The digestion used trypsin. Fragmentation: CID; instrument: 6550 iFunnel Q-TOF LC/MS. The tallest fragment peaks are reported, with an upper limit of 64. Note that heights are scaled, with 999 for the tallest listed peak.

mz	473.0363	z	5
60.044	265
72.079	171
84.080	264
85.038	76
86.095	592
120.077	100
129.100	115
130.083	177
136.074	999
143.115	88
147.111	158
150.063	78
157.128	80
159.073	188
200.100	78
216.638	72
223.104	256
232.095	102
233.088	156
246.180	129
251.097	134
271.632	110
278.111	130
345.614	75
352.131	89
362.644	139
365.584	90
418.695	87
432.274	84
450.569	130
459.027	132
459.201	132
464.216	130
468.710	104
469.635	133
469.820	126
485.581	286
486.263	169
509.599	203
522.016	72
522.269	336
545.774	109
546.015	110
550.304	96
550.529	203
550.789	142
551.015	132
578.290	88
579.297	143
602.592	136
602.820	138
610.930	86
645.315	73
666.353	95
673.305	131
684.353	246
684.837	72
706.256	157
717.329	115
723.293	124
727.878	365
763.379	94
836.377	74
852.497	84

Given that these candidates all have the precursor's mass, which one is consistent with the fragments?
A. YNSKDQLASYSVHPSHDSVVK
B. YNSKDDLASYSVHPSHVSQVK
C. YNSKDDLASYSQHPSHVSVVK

The answer is C.

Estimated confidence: 99%
Peaks accounted for:
immonium S: 60.044
immonium V: 72.079
immonium K-NH3: 84.080
immonium L/I: 86.095
y1-H2O: 129.100
immonium Y: 136.074
y1: 147.111
y2: 246.180
b2: 278.111
b7 2+: 418.695
y4: 432.274
prec-NH3 5+: 469.635
y13 3+: 485.581
y9-H2O 2+: 486.263
y10-H2O 2+: 550.304
y10-NH3 2+: 550.789
y11 2+: 602.820
b16 3+: 610.930
y18 3+: 666.353
y12 2+: 684.353
b6-NH3: 706.256
b6: 723.293
y13 2+: 727.878
y14 2+: 763.379
b7: 836.377
y8: 852.497